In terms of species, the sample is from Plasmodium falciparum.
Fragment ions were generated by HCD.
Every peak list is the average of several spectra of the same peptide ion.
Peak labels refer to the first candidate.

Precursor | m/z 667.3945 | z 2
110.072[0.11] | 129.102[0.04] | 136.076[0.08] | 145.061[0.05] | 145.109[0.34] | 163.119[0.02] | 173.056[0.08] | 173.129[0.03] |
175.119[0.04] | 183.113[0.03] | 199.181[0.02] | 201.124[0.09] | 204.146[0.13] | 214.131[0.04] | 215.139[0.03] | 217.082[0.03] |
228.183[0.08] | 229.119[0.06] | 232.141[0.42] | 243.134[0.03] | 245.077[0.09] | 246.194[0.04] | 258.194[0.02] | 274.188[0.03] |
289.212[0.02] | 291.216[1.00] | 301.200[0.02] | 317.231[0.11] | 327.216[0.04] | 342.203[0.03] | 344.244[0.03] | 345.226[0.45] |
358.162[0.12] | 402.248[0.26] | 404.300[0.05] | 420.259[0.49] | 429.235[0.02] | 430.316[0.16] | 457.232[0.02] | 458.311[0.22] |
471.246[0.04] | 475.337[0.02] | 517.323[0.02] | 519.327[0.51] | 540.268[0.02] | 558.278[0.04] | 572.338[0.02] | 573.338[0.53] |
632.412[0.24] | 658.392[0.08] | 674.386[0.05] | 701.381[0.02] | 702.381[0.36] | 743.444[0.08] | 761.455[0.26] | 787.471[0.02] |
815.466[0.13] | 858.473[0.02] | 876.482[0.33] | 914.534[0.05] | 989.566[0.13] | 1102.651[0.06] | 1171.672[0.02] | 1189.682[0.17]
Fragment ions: 291.216 -> y1; 420.259 -> y2; 519.327 -> y3; 632.412 -> y4; 761.455 -> y5; 876.482 -> y6; 989.566 -> y7; 1102.651 -> y8; 232.141 -> b1; 345.226 -> b2; 458.311 -> b3; 573.338 -> b4; 702.381 -> b5; 815.466 -> b6; 914.534 -> b7; 274.188 -> y1-17; 402.248 -> y2-18; 743.444 -> y5-18; 858.473 -> y6-18; 327.216 -> b2-18; 204.146 -> a1; 317.231 -> a2; 430.316 -> a3; 674.386 -> a5; 787.471 -> a6; 658.392 -> precursor-18^2; 201.124 -> ID-28 internal; 215.139 -> EI-28 internal; 217.082 -> DE-28 internal; 229.119 -> ID internal; 243.134 -> EI internal; 245.077 -> DE internal; 342.203 -> LID internal; 358.162 -> IDE internal; 457.232 -> DEIV internal; 471.246 -> LIDE internal; 145.109 -> intact tag
Proposed peptides:
- [iTRAQ4plex]-SLIDEIVEK[iTRAQ4plex] 0.99
PTMs: an iTRAQ 4-plex tag on the N-terminus and an iTRAQ 4-plex tag on K9 | Chemical formula: C54[13C]6H104N12[15N]2O19 | Calculated mass: 1332.7744 Da | Explained intensity: 86%